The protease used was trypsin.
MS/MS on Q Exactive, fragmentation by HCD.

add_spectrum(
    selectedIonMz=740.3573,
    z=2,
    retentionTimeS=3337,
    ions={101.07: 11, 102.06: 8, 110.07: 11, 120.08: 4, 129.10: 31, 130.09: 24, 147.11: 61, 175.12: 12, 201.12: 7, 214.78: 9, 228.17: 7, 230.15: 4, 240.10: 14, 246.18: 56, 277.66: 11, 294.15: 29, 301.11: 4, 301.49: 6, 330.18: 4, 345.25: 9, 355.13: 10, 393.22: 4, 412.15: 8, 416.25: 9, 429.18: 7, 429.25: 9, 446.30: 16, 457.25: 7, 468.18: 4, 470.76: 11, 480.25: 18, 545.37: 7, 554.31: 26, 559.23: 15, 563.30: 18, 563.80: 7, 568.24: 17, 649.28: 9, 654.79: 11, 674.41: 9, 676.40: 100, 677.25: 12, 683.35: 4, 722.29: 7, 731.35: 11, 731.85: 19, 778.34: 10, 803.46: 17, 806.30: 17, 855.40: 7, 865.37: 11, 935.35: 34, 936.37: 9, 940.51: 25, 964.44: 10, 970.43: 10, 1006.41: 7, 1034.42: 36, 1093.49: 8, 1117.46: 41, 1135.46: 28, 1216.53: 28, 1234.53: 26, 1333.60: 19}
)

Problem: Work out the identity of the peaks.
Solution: 147.11 = y1+ +K | 246.18 = y2+ +V | 345.25 = y3+ +V | 446.30 = y4+ +T | 545.37 = y5+ +V | 674.41 = y6+ +E | 803.46 = y7+ +E | 940.51 = y8+ +H | 470.76 = y8++ | 563.30 = y10++ +GQ | 240.10 = b2+ +(-17.03)-QQ | 355.13 = b3+ +D | 412.15 = b4+ +G | 806.30 = b7+ +QHE | 935.35 = b8+ +E | 468.18 = b8++ | 1034.42 = b9+ +V | 1135.46 = b10+ +T | 568.24 = b10++ | 1234.53 = b11+ +V | 1333.60 = b12+ +V | 129.10 = y1-H2O+ | 130.09 = y1-NH3+ | 228.17 = y2-H2O+ | 1117.46 = b10-H2O+ | 559.23 = b10-H2O++ | 1216.53 = b11-H2O+ | 731.35 = parent-H2O++ | 731.85 = parent-NH3++ | 201.12 = int. VT | 301.11 = int. QDG | 429.18 = int. QDGQ | 101.07 = imm. Q | 102.06 = imm. E | 110.07 = imm. H

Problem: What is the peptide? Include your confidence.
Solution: (-17.03)-QQDGQHEEVTVVK (99%)

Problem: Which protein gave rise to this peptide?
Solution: Pinin (PNN, E1C2F2, Gallus gallus), residues 380 to 392.

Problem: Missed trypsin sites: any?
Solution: There are none.

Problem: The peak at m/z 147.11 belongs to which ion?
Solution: m/z 147.11, ion y1+, the last residue (K), charge 1+.